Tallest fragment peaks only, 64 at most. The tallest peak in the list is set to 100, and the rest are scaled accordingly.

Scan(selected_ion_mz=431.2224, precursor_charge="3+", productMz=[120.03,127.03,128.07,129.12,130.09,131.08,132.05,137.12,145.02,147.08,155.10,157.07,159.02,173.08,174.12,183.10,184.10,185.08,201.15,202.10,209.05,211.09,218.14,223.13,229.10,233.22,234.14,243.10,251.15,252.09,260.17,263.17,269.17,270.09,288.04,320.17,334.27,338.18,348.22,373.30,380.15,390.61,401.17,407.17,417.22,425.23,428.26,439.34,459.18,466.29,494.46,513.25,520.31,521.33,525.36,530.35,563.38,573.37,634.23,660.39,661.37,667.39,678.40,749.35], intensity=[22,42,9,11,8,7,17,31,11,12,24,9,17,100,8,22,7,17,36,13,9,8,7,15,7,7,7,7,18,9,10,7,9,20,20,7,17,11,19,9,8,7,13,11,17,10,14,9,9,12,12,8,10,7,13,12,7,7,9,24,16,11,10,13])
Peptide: GDNQPLHIFDK(+8.01) [0.99]
Modifications: a heavy SILAC label on K11; Monoisotopic mass: 1290.6448 Da; Mass error: +0.4 ppm; Protein match: Peptidylprolyl isomerase domain and WD repeat-containing protein 1 (PPWD1, Q96BP3); Taxon: Homo sapiens; Precursor neutral mass: 1290.645 Da; Residues the ladder does not order: G1-D2, N3-Q4
Peak labels:
| m/z | ion |
|---|---|
| 120.03 | immonium F |
| 137.12 | y1-H2O+ |
| 145.02 | a2+ |
| 155.10 | y1+ |
| 173.08 | b2+ |
| 269.17 | b3-H2O+ |
| 270.09 | y2+ |
| 334.27 | y5++ |
| 390.61 | y6++ |
| 417.22 | y3+ |
| 439.34 | y7++ |
| 513.25 | y4-NH3+ |
| 530.35 | y4+ |
| 667.39 | y5+ |

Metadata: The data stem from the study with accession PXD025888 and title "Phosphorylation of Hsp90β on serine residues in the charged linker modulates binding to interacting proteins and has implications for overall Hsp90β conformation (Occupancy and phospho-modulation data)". Sample species: Homo sapiens. MS used: Orbitrap Fusion. MS2 resolution: low (0.5 m/z tolerance).